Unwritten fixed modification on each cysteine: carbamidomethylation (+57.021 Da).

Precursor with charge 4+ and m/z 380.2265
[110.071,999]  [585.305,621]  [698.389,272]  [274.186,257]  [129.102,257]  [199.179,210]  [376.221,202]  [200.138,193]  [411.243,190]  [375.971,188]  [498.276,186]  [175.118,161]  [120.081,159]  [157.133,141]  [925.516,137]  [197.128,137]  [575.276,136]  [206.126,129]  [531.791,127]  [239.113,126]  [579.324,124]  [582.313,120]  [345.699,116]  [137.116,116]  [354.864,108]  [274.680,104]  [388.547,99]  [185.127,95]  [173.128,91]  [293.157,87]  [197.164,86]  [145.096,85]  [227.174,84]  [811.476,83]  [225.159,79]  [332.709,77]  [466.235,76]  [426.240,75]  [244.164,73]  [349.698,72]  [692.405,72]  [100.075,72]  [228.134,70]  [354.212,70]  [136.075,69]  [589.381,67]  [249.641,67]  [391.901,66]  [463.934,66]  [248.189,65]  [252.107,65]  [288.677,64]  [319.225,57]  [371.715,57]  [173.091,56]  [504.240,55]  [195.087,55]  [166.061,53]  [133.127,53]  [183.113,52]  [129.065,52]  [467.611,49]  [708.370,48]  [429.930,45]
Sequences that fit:
  KLLTHNLLSSHVR: 0.99
PTMs: none; Chemical formula: C67H116N22O18; Monoisotopic mass: 1516.8838 Da; Precursor error: -4.5 ppm; Matched intensity: 66%; Protein: Multifunctional methyltransferase subunit TRM112-like protein (TRMT112, Q9UI30); Residues: 2-14; Order not fixed by the main ion series: none
Assignments: 175.118 [y1+] | 274.186 [y2+] | 411.243 [y3+] | 206.126 [y3++] | 498.276 [y4+] | 249.641 [y4++] | 585.305 [y5+] | 293.157 [y5++] | 698.389 [y6+] | 349.698 [y6++] | 811.476 [y7+] | 925.516 [y8+] | 531.791 [y9++] | 354.864 [y9+++] | 582.313 [y10++] | 388.547 [y10+++] | 426.240 [y11+++] | 463.934 [y12+++] | 354.212 [b6++] | 225.159 [b2-NH3+] | 288.677 [b5-NH3++] | 345.699 [b6-NH3++] | 375.971 [precursor-NH3++++] | 199.179 [int LL-CO] | 200.138 [int NL-CO] | 227.174 [int LL] | 228.134 [int NL] | 239.113 [int TH] | 252.107 [int HN] | 466.235 [int LTHN] | 110.071 [Imm-H] | 376.221 [precursor-NH3++++ M+1]

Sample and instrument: Sample species: Homo sapiens. Experimental condition: extract: whole proteome; method: triplex SILAC (light/medium/heavy), basic reversed-phase fractionation, Q Exactive; silac mix: light lenalidomide 1 uM, medium lenalidomide 10 uM, heavy DMSO; fraction: 20. Digestion enzyme: trypsin. The fragments were produced by HCD.